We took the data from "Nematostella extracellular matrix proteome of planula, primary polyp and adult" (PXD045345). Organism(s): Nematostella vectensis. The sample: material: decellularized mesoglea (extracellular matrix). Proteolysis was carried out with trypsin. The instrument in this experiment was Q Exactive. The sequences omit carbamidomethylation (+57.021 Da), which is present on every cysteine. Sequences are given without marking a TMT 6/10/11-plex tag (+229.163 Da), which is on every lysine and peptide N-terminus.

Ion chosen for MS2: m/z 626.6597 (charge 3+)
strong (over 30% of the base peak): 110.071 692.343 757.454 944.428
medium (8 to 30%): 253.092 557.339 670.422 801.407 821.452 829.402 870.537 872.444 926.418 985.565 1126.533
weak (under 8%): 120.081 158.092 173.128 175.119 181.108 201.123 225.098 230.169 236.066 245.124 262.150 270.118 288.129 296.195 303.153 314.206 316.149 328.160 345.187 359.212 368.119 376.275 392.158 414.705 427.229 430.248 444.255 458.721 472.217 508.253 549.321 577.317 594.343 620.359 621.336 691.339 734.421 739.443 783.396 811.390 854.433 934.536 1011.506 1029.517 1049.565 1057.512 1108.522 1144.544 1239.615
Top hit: EAFDHDISLIVM(ox)SR
Confidence in the match: confident
Mods: oxidation on M12
Chemical formula: C79[13C]4H133N20[15N]O26S
Theoretical neutral mass: 1876.9556 Da
Mass error: +0.9 ppm
Bond coverage: 12 of 13
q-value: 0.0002
Observed mass: 1876.957 Da
Order taken from the database: V11-M12
Fragment ions:
ion	m/z
immonium H	110.071
immonium F	120.081
y1-NH3	158.092
IS-CO internal	173.128
y1	175.119
IS internal	201.123
DH-CO internal	225.098
cleaved tag	230.169
y2-NH3	245.124
DH internal	253.092
y2	262.150
ISL-H2O internal	296.195
ISL internal	314.206
DIS internal	316.149
y3-CH4SO	345.187
b1	359.212
DHD internal	368.119
y3-NH3	392.158
b2	430.248
y4-CH4SO	444.255
y4	508.253
a3	549.321
y5-CH4SO	557.339
b3	577.317
y5	621.336
y6-CH4SO	670.422
b4	692.343
y6	734.421
y7-CH4SO	757.454
a5	801.407
b5-H2O	811.390
y7	821.452
b5	829.402
y8-CH4SO	870.537
b6-H2O	926.418
y8	934.536
b6	944.428
y9-CH4SO	985.565
a7	1029.517
y9	1049.565
b7	1057.512
b8-H2O	1126.533
b8	1144.544
b9-H2O	1239.615